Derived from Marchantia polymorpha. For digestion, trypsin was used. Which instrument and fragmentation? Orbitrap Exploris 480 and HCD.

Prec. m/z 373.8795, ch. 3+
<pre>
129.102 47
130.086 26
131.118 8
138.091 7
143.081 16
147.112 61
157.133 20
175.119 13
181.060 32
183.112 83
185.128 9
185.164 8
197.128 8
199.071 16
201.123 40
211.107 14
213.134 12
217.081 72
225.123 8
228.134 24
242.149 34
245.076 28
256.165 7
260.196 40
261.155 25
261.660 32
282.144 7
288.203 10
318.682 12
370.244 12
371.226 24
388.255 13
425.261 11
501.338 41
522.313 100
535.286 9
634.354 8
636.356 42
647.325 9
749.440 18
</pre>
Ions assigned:
  175.119 y1 +R
  288.203 y2 +I
  425.261 y3 +H
  213.134 y3++
  522.313 y4 +P
  261.660 y4++
  636.356 y5 +N
  318.682 y5++
  749.440 y6 +L
  211.107 b2-H2O
  282.144 b3-H2O
  201.123 a2
  242.149 int(VAA)
  256.165 int(AAL)
Proposed peptide: EVAALNPHIR (99%)
PTMs: none
Monoisotopic mass: 1118.6196 Da
Precursor mass error: -2.6 ppm
Bonds covered: 6 of 9
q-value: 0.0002
Protein: LysM domain-containing protein (AXG93_4448s1050, A0A176VD03)
Position in protein: 1737-1746
Protein's organism: Marchantia polymorpha
Neutral mass: 1118.617 Da